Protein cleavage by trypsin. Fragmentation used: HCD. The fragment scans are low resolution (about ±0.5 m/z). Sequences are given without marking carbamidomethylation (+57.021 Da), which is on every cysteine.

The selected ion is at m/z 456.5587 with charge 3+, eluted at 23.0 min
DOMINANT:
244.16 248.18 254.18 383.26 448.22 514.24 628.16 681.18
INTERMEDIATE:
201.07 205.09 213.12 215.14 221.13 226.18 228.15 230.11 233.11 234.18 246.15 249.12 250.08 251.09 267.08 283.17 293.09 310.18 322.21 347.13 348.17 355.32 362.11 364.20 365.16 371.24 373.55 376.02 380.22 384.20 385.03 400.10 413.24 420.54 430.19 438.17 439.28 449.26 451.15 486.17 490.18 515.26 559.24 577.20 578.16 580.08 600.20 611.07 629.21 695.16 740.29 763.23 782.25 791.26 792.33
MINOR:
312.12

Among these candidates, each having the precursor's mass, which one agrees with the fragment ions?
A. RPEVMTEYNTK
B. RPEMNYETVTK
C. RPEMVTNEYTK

The answer is RPEMNYETVTK, option B. The b and y ion matches total 5 for A, 11 for B and 5 for C.

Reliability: 99%
Fragment matches: [(383.26, "b3"), (448.22, "y4"), (628.16, "b5"), (248.18, "y2"), (254.18, "b2"), (514.24, "b4"), (577.20, "y5"), (347.13, "y3"), (365.16, "b3-H2O"), (629.21, "b5 13C"), (384.20, "b3 13C"), (226.18, "a2"), (740.29, "y6"), (578.16, "y5 13C"), (791.26, "b6"), (515.26, "b4 13C"), (449.26, "y4 13C")]